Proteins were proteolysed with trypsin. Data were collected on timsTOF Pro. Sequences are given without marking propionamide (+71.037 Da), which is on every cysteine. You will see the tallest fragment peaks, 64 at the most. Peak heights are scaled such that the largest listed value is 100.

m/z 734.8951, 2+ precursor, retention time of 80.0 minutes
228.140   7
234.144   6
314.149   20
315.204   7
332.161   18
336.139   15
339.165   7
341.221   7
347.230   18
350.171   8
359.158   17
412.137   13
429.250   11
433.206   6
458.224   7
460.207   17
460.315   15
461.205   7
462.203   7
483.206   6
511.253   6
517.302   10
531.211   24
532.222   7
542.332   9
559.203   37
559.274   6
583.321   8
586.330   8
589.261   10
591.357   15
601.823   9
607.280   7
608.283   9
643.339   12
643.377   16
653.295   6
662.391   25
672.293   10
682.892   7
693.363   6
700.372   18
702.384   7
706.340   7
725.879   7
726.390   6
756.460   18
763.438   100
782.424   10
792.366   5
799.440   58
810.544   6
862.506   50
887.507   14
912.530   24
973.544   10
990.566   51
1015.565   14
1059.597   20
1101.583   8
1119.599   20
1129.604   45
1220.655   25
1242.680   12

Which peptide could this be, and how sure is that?
FTTEQVTAMLLSK (near certain, 99%)

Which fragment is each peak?
y2 = 234.14 | y3 = 347.23 | y4 = 460.32 | y5 = 591.36 | y6 = 662.39 | y7 = 763.44 | y8 = 862.51 | y9 = 990.57 | y10 = 1119.60 | y11 = 1220.66 | b3 = 350.17 | b6 = 706.34 | y9-NH3 = 973.54 | y11-H2O++ = 601.82 | b3-H2O = 332.16 | b4-H2O = 461.21 | b5-H2O = 589.26 | parent-H2O++ = 725.88 | internal-TEQ = 359.16 | internal-AMLL = 429.25 | internal-TEQV = 458.22 | internal-TTEQ = 460.21

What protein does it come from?
Heat shock 70 kDa protein 4 (HSPA4, P34932), residues 112 to 124.

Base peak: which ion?
That's y7 at m/z 763.438, in other words the last 7 residues (TAMLLSK), charge 1+.